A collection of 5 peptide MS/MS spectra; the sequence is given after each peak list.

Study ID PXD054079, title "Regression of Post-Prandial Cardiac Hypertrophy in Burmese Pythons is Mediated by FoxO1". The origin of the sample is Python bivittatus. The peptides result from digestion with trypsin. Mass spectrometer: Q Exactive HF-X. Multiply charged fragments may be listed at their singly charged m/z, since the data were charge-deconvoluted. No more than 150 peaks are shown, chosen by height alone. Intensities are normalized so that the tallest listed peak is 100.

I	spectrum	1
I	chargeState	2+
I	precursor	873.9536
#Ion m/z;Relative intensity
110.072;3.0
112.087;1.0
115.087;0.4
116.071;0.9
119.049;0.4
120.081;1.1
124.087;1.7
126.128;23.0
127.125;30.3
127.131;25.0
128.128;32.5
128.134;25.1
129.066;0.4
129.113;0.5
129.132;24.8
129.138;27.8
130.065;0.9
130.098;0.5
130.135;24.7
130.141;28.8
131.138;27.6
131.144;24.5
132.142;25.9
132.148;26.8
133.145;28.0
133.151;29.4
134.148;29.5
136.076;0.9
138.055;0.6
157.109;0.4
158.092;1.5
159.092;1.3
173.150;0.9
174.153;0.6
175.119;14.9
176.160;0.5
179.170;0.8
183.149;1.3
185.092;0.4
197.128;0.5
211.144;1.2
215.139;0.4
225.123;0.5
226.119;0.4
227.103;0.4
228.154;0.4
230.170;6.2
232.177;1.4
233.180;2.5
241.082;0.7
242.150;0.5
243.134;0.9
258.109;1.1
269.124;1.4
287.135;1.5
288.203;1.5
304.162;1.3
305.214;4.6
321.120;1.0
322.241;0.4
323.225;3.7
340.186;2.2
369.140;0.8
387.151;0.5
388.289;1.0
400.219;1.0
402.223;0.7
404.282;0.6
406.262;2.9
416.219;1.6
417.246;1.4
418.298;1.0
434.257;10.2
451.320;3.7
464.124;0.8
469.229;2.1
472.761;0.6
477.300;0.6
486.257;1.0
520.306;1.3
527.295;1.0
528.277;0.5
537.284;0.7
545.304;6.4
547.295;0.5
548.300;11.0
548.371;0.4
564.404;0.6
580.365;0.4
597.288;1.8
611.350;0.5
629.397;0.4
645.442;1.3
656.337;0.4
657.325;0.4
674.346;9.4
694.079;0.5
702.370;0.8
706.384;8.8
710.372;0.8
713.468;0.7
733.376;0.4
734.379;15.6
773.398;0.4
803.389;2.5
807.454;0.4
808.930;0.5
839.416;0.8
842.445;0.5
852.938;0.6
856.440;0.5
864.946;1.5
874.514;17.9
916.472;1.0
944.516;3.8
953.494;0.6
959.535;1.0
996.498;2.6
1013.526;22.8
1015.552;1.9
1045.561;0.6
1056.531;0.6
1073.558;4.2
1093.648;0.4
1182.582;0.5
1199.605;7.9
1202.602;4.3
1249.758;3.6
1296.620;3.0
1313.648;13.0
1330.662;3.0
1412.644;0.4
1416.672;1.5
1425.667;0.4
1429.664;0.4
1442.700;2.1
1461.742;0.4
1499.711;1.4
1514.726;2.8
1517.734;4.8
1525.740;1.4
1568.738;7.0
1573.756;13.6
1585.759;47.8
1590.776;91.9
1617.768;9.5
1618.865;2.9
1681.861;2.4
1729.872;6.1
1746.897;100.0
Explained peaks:
y1 +R 175.12
y2 +E 304.16
y3 +I 417.25
y4 +Q 545.30
y5 +E 674.35
y6 +E 803.39
y7 +L 916.47
y8 +P 1013.53
y9 +W 1199.61
y10 +N 1313.65
y10 2+ 657.33
b1 +(tmtpro)-E 434.26
b2 +N 548.30
b3 +W 734.38
b5 +PL 944.52
b6 +E 1073.56
b7 +E 1202.60
b8 +Q 1330.66
y1-H2O 157.11
y1-NH3 158.09
y2-NH3 287.14
y3-NH3 400.22
y4-H2O 527.30
y4-NH3 528.28
y5-H2O 656.34
y8-NH3 996.50
y9-NH3 1182.58
y10-NH3 1296.62
b6-NH3 1056.53
a1 406.26
a2 520.31
a3 706.38
a6 1045.56
parent-H2O 2+ 864.95
parent 1746.90
internal PLE 340.19
internal EEQ-H2O 369.14
internal EEQ 387.15
internal PLEE 469.23
internal PLEEQ 597.29
internal PLEEQI 710.37
imm(R-NH3) 112.09
imm(R) 129.11
imm(W) 159.09
intact tag 305.21
reporter ion 126.13
reporter ion 127.13
reporter ion 127.13
reporter ion 128.13
reporter ion 128.13
reporter ion 129.13
reporter ion 129.14
reporter ion 130.14
reporter ion 130.14
reporter ion 131.14
reporter ion 131.14
reporter ion 132.14
reporter ion 132.15
reporter ion 133.15
reporter ion 133.15
reporter ion 134.15
Sequence: (tmtpro)-ENWPLEEQIER
Confidence: very high
Close rivals: nothing close
Molecular formula: C71[13C]7H120N18[15N]2O25 | Precursor mass error: +1.0 ppm | Bond coverage: 10 of 10 | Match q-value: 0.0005 | Protein's organism: Python bivittatus | Measured neutral mass: 1745.893 Da

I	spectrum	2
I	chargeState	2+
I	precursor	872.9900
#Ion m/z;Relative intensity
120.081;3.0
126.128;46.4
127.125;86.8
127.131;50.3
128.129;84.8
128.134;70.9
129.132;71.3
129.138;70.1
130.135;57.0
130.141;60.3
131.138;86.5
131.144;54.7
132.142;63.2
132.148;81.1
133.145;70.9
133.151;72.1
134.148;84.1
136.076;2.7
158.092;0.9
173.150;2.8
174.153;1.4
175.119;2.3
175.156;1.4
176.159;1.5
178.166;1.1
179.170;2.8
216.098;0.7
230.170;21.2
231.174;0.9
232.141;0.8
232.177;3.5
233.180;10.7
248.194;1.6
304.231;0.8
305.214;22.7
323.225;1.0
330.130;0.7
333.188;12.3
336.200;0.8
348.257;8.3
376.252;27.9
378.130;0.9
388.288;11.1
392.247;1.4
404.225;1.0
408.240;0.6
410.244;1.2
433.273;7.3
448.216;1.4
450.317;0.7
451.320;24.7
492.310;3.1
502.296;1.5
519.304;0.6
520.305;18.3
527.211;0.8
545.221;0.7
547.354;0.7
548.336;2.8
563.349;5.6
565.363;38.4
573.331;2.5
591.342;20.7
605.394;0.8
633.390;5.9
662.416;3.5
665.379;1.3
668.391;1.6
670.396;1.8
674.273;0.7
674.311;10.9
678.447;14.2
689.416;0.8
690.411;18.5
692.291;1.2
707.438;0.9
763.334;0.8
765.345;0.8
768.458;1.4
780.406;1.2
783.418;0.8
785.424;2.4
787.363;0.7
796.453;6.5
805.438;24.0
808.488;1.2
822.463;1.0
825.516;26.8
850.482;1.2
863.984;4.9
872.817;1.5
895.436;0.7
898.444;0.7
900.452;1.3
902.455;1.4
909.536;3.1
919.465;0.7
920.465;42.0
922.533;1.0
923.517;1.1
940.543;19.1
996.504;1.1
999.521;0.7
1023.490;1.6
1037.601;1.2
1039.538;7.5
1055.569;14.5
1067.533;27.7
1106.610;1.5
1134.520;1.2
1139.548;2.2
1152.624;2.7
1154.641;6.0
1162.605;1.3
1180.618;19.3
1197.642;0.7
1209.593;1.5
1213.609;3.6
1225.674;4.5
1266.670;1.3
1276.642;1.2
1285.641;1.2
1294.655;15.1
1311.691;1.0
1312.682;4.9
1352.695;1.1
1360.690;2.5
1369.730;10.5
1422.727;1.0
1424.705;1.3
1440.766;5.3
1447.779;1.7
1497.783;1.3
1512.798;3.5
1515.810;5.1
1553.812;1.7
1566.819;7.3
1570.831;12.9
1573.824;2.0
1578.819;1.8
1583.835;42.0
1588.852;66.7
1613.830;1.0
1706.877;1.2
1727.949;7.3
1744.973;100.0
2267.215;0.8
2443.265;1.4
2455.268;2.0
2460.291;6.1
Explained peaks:
y1 +K(tmtpro) 451.32
y2 +N 565.36
y3 +I 678.45
y4 +F 825.52
y5 +D 940.54
y6 +D 1055.57
y7 +V 1154.64
y8 +A 1225.67
y10 +GS 1369.73
b1 +(tmtpro)-A 376.25
b2 +G 433.27
b3 +S 520.31
b4 +A 591.34
b5 +V 690.41
b6 +D 805.44
b7 +D 920.47
b8 +F 1067.53
b9 +I 1180.62
b10 +N 1294.66
y2-H2O 547.35
y2-NH3 548.34
y4-NH3 808.49
y5-H2O 922.53
y5-NH3 923.52
y10-NH3 1352.70
b3-H2O 502.30
b4-H2O 573.33
b7-H2O 902.46
b9-H2O 1162.61
b10-H2O 1276.64
a1 348.26
a3 492.31
a4 563.35
a5 662.42
a8 1039.54
a9 1152.62
a10 1266.67
parent-H2O 2+ 863.98
parent 1744.97
internal GSA 216.10
internal VDD 330.13
internal DDF 378.13
imm(F) 120.08
intact tag 305.21
reporter ion 126.13
reporter ion 127.13
reporter ion 127.13
reporter ion 128.13
reporter ion 128.13
reporter ion 129.13
reporter ion 129.14
reporter ion 130.14
reporter ion 130.14
reporter ion 131.14
reporter ion 131.14
reporter ion 132.14
reporter ion 132.15
reporter ion 133.15
reporter ion 133.15
reporter ion 134.15
Sequence: (tmtpro)-AGSAVDDFINK(tmtpro)
Confidence: very high
Close rivals: nothing close
Molecular formula: C65[13C]14H127N15[15N]4O24 | Precursor mass error: +0.1 ppm | Bond coverage: 10 of 10 | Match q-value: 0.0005 | Protein's organism: Python bivittatus | Measured neutral mass: 1743.965 Da

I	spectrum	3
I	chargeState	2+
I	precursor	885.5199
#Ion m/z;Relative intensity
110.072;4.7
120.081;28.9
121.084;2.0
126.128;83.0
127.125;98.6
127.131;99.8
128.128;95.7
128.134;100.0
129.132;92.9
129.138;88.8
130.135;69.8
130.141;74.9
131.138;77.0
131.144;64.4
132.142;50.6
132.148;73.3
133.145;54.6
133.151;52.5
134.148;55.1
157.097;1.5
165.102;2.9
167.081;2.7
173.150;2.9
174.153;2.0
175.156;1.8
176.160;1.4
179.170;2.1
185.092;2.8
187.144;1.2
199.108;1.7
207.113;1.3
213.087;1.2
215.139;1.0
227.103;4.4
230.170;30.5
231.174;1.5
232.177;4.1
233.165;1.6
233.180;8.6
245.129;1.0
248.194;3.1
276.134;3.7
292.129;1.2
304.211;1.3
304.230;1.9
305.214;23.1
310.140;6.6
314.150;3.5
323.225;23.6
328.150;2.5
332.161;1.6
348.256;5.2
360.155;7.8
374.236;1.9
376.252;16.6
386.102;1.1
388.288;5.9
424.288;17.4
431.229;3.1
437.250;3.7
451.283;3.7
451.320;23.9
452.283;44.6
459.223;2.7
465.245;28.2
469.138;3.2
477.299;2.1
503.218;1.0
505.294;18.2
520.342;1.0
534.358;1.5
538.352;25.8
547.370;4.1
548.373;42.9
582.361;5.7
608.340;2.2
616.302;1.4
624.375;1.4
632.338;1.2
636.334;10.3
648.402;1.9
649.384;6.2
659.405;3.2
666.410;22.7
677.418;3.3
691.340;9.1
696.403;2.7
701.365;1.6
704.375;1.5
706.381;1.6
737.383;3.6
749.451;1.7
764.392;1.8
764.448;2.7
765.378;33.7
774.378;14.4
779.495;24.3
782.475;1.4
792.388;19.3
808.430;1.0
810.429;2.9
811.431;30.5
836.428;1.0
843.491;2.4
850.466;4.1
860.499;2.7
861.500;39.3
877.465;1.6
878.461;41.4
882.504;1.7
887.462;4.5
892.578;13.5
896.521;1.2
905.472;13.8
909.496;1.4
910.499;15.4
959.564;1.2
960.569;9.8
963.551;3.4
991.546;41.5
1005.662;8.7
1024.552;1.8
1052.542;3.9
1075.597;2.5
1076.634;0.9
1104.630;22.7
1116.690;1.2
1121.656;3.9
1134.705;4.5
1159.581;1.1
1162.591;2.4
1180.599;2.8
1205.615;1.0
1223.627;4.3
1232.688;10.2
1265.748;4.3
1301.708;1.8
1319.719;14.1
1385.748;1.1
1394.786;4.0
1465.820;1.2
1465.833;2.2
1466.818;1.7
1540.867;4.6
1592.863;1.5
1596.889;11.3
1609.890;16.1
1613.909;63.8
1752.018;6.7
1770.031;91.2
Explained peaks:
y1 +K(tmtpro) 451.32
y2 +S 538.35
y3 +Q 666.41
y4 +L 779.50
y5 +L 892.58
y6 +L 1005.66
y7 +E 1134.71
y8 +M 1265.75
y9 +E 1394.79
b1 +(tmtpro)-A 376.25
b2 +E 505.29
b3 +M 636.33
b4 +E 765.38
b5 +L 878.46
b6 +L 991.55
b7 +L 1104.63
b8 +Q 1232.69
b9 +S 1319.72
y2-H2O 520.34
y3-H2O 648.40
y3-NH3 649.38
y7-H2O 1116.69
y8-H2O 2+ 624.38
b9-H2O 1301.71
a1 348.26
a2 477.30
a3 608.34
a4 737.38
a5 850.47
a6 963.55
a7 1076.63
parent 1770.03
internal EMEL 503.22
intact tag 305.21
reporter ion 126.13
reporter ion 127.13
reporter ion 127.13
reporter ion 128.13
reporter ion 128.13
reporter ion 129.13
reporter ion 129.14
reporter ion 130.14
reporter ion 130.14
reporter ion 131.14
reporter ion 131.14
reporter ion 132.14
reporter ion 132.15
reporter ion 133.15
reporter ion 133.15
reporter ion 134.15
Sequence: (tmtpro)-AEMELLLQSK(tmtpro)
Confidence: very high
Close rivals: nothing close
Molecular formula: C66[13C]14H138N14[15N]4O23S | Precursor mass error: -0.1 ppm | Bond coverage: 9 of 9 | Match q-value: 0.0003 | Protein's organism: Python bivittatus | Measured neutral mass: 1769.025 Da

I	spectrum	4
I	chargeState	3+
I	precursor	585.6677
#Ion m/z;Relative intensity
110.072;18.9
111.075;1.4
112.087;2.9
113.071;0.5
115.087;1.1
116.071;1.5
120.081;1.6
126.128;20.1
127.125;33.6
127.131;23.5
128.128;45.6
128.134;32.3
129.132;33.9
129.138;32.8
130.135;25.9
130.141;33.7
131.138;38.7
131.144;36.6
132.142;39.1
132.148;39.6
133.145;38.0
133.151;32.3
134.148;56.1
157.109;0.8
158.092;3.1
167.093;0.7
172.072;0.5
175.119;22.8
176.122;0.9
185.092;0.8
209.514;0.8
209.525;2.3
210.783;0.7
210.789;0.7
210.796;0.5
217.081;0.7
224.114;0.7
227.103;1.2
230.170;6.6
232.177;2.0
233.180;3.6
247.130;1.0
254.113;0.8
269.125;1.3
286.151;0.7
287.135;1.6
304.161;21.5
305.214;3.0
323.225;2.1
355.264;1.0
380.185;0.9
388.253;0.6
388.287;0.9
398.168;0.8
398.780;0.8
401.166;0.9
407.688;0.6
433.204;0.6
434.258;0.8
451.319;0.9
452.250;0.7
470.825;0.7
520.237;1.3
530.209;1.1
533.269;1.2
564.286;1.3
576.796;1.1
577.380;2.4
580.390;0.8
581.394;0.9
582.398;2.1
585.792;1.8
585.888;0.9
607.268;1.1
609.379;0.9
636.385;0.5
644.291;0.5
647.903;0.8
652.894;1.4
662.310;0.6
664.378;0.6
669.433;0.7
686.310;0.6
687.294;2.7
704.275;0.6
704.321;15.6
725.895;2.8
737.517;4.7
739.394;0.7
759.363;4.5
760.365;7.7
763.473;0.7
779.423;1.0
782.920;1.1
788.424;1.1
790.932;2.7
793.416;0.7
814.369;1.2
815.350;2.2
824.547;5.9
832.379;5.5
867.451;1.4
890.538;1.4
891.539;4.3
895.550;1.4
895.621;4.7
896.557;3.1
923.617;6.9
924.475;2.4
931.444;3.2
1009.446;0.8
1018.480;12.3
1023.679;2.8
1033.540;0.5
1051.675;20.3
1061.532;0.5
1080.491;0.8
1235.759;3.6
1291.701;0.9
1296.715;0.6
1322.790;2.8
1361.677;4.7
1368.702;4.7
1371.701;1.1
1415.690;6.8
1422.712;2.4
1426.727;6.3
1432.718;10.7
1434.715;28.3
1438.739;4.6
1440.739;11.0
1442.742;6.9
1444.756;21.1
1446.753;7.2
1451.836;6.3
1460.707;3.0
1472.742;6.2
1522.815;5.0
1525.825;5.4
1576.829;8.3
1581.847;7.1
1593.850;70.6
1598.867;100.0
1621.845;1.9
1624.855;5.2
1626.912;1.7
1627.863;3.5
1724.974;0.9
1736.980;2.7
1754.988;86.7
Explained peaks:
y1 +R 175.12
y2 +E 304.16
y3 +E 433.20
y4 +S 520.24
y5 +S 607.27
y6 +P 704.32
y7 +Q 832.38
y8 +V 931.44
y9 +S 1018.48
b1 +(tmtpro)-K(tmtpro) 737.52
b2 +S 824.55
b3 +V 923.62
b4 +Q 1051.68
b6 +PS 1235.76
b7 +S 1322.79
b8 +E 1451.84
y1-H2O 157.11
y1-NH3 158.09
y2-H2O 286.15
y2-NH3 287.14
y6-H2O 686.31
y6-NH3 687.29
y7-H2O 814.37
y7-NH3 815.35
y7-H2O 2+ 407.69
b6-H2O 2+ 609.38
b7-H2O 2+ 652.89
a3 895.62
a4 1023.68
parent 1754.99
internal PSSE 401.17
internal PSSEE 530.21
imm(R-NH3) 112.09
intact tag 305.21
reporter ion 126.13
reporter ion 127.13
reporter ion 127.13
reporter ion 128.13
reporter ion 128.13
reporter ion 129.13
reporter ion 129.14
reporter ion 130.14
reporter ion 130.14
reporter ion 131.14
reporter ion 131.14
reporter ion 132.14
reporter ion 132.15
reporter ion 133.15
reporter ion 133.15
reporter ion 134.15
y1 13C 176.12
Sequence: (tmtpro)-K(tmtpro)SVQPSSEER
Confidence: very high
Close rivals: nothing close
Molecular formula: C62[13C]14H129N17[15N]4O25 | Precursor mass error: -0.4 ppm | Bond coverage: 9 of 9 | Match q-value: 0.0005 | Protein's organism: Python bivittatus | Measured neutral mass: 1753.981 Da

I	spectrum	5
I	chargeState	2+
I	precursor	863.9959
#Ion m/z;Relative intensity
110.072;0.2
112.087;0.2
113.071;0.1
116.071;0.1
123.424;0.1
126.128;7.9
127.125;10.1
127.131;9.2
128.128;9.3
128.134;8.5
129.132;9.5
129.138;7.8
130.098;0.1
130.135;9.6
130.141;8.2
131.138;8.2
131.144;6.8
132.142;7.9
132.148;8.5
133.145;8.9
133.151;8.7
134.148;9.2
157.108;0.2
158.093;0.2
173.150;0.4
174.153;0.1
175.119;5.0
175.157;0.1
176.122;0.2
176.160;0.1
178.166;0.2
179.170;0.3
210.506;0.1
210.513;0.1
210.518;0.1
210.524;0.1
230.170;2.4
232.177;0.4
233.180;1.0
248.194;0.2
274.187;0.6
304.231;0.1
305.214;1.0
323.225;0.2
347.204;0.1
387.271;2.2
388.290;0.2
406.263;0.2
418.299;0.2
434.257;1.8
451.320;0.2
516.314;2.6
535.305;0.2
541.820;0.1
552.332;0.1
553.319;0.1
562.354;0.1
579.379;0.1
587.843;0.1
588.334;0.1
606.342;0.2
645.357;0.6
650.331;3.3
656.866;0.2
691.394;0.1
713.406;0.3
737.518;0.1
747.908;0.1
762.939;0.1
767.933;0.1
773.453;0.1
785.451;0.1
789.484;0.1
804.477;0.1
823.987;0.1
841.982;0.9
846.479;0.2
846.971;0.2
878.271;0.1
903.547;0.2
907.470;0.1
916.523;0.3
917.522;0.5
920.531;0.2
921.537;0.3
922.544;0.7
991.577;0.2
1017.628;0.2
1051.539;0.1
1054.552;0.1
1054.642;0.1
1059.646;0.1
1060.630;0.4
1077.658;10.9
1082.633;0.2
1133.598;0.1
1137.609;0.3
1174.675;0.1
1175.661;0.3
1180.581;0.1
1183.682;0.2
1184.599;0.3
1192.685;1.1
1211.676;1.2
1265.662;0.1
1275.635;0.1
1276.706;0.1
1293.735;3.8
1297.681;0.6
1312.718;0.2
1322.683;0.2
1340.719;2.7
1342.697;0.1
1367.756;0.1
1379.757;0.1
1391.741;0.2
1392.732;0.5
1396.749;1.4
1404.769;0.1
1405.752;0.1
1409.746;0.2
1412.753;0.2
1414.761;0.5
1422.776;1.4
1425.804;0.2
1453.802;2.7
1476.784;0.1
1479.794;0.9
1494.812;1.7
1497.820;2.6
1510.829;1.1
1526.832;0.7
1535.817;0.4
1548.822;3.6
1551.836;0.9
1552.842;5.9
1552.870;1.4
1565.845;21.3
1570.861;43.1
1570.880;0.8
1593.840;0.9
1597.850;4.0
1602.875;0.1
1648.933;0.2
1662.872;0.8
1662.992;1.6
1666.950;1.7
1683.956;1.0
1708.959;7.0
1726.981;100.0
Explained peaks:
y1 +R 175.12
y2 +V 274.19
y3 +I 387.27
y4 +E 516.31
y5 +E 645.36
y6 +K(tmtpro) 1077.66
y7 +D 1192.69
y8 +T 1293.74
b1 +(tmtpro)-E 434.26
b2 +T 535.31
b3 +D 650.33
b4 +K(tmtpro) 1082.63
b4 2+ 541.82
b5 +E 1211.68
b5 2+ 606.34
b6 +E 1340.72
b7 +I 1453.80
b8 +V 1552.87
y1-H2O 157.11
y1-NH3 158.09
y6-H2O 1059.65
y6-NH3 1060.63
y7-H2O 1174.68
y7-NH3 1175.66
y7-H2O 2+ 587.84
y7-NH3 2+ 588.33
y8-NH3 1276.71
b8-H2O 2+ 767.93
a1 406.26
a4 1054.64
a5 1183.68
a6 1312.72
a7 1425.80
parent 1726.98
imm(R-NH3) 112.09
intact tag 305.21
reporter ion 126.13
reporter ion 127.13
reporter ion 127.13
reporter ion 128.13
reporter ion 128.13
reporter ion 129.13
reporter ion 129.14
reporter ion 130.14
reporter ion 130.14
reporter ion 131.14
reporter ion 131.14
reporter ion 132.14
reporter ion 132.15
reporter ion 133.15
reporter ion 133.15
reporter ion 134.15
y1 13C 176.12
Sequence: (tmtpro)-ETDK(tmtpro)EEIVR
Confidence: very high
Close rivals: nothing close
Molecular formula: C62[13C]14H129N15[15N]4O25 | Precursor mass error: +0.8 ppm | Bond coverage: 8 of 8 | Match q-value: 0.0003 | Protein's organism: Python bivittatus | Measured neutral mass: 1725.977 Da